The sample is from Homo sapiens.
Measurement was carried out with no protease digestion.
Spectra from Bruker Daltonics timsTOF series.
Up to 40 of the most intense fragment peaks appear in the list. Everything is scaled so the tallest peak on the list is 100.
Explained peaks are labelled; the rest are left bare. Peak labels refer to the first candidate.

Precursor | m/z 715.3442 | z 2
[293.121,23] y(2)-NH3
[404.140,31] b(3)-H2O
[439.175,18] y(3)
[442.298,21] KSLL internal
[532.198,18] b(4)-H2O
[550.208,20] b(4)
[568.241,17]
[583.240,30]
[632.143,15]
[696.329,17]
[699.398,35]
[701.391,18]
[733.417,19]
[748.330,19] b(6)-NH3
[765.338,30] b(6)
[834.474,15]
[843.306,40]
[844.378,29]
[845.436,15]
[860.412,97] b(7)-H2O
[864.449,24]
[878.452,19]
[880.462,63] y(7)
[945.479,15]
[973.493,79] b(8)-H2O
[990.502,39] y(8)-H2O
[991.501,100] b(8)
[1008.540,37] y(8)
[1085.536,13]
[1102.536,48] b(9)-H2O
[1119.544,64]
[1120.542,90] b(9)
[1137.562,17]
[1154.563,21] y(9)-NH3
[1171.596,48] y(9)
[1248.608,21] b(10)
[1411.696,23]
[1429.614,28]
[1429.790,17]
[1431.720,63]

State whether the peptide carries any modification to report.
No reportable modification.

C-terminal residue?
Tyrosine, Y.

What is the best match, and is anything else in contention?
EEYQKSLLEQY
Certainty: almost certain
Not ruled out: none found